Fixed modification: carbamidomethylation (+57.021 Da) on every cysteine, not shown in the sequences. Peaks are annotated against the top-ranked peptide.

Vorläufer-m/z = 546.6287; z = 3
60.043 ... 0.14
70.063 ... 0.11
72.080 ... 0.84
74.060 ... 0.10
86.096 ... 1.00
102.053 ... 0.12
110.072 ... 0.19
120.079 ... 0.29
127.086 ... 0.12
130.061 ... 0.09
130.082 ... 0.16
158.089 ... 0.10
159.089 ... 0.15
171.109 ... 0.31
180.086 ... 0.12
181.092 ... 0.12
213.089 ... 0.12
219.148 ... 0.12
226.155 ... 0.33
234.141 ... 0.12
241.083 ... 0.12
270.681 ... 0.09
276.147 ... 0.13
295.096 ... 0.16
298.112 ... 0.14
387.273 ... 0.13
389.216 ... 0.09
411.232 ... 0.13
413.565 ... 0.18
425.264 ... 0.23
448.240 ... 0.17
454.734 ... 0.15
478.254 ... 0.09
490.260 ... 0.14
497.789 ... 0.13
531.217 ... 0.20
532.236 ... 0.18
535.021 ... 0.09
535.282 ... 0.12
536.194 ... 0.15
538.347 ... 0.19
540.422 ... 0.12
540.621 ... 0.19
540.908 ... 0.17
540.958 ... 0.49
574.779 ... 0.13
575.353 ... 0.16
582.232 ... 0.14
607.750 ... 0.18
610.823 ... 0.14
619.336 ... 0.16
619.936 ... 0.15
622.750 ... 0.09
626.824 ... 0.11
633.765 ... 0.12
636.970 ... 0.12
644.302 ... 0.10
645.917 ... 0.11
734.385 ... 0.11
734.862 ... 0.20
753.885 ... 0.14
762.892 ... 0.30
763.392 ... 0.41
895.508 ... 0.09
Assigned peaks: y3+ +LHR at 425.264, y4+ +I at 538.347, y7+ +EEV at 895.508, y8++ +V at 497.789, y10++ +WG at 619.336, y12++ +TE at 734.385, y13++ +G at 762.892, b6+ at 644.302, y1-NH3+ at 158.089, y10-NH3++ at 610.823, y13-H2O++ at 753.885, prec-H2O+++ at 540.621, prec-NH3+++ at 540.958, imm V at 72.080, imm T at 74.060, imm L/I at 86.096, imm H at 110.072, imm W at 159.089, y13++ isotope at 763.392
Match: LGTEWGVEEVILHR [99%]
PTMs: none
Chemical formula: C74H116N20O22
Monoisotopic mass: 1636.8573 Da
Precursor error: +4.2 ppm
Cleavages seen: 7 of 13
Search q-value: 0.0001
Protein: Uncharacterized protein (HFX_3000, I3R8V4)
Location: 624-637
Taxon: Haloferax mediterranei

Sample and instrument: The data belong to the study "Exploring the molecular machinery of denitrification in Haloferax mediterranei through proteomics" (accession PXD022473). The sample under study is from Haloferax mediterranei ATCC 33500. Enzymatic digestion was performed using trypsin. Peptides were fragmented with CID.